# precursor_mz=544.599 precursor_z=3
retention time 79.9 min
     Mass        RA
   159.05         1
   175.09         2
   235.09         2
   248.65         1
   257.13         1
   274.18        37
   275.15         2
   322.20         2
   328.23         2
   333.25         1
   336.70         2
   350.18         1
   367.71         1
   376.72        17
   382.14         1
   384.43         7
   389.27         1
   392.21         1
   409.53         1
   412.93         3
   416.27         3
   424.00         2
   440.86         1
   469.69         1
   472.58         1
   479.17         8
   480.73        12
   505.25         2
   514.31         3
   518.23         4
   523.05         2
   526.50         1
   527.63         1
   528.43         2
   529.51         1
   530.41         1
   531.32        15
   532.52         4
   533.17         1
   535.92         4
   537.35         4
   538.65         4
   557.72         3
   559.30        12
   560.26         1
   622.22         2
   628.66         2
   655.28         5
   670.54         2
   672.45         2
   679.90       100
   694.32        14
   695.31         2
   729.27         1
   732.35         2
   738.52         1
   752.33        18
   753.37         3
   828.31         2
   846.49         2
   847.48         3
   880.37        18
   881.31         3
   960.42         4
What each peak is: 274.18 y_2; 328.23 y_5^2+; 376.72 y_6^2+; 416.27 b_1; 480.73 b_5-18^2+ or b_5-17^2+; 518.23 y_4; 531.32 b_2; 538.65 precursor-18^3+; 557.72 b_6^2+; 622.22 b_7^2+; 655.28 y_5; 679.90 b_8^2+; 694.32 b_3; 695.31 b_3 13C; 752.33 y_6; 753.37 y_6 13C; 880.37 b_4; 881.31 b_4 13C
Best match: (tmt)-WDYWPHEDVR [99%]
PTMs: a TMT 6/10/11-plex tag on the N-terminus
Formula: C74[13C]4H103N18[15N]O20
Calculated monoisotopic mass: 1630.7731 Da
Share of listed intensity explained: 71%
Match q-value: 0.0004
Protein match: Ubiquitin carboxyl-terminal hydrolase 34 (USP34, Q70CQ2)
Residues: 1879-1888
Protein's organism: Homo sapiens
Observed mass: 1630.775 Da
Stretches of unproven order: V9-R10

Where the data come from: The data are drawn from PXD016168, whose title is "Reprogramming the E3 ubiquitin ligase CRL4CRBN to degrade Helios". Taxonomy: Homo sapiens. Recorded for this sample: run type: fraction series; strain: Jurkat; material: cells; health: T-cell acute lymphoblastic leukemia cell line; time: 4 hours; tmt channels: vehicle (DMSO) x3, ALV1 1 µM, ALV2 1 µM; fraction: 4. Proteins were cut into peptides with trypsin. Fragmentation: CID; instrument: Orbitrap Fusion Lumos. Fragment tolerance: 0.5 m/z.